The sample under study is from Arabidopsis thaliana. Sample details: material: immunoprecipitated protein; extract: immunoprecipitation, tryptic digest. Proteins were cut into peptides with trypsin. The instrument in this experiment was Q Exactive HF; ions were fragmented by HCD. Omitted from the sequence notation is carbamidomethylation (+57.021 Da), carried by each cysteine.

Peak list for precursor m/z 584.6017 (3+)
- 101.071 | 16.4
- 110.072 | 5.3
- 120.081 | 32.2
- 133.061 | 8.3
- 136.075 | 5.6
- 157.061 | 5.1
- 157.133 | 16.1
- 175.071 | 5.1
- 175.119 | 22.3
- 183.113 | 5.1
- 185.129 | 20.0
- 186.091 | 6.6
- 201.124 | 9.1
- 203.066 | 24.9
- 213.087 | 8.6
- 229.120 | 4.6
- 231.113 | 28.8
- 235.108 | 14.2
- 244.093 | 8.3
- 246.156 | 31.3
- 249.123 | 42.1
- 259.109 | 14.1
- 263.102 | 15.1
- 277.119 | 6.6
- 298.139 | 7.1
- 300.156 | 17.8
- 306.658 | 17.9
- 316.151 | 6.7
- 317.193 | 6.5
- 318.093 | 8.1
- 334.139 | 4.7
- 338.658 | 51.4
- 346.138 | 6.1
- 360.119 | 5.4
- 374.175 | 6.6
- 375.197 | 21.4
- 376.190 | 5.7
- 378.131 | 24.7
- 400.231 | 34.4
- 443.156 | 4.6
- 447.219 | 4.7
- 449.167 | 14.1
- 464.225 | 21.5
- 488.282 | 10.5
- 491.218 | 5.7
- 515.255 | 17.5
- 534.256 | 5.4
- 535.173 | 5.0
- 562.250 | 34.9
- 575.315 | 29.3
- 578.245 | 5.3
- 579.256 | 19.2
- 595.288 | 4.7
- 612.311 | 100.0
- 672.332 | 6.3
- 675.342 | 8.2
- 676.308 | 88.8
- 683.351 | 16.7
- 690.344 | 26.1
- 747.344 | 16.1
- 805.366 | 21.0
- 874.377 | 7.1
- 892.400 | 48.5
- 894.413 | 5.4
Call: unknown
Precursor neutral mass: 1750.783 Da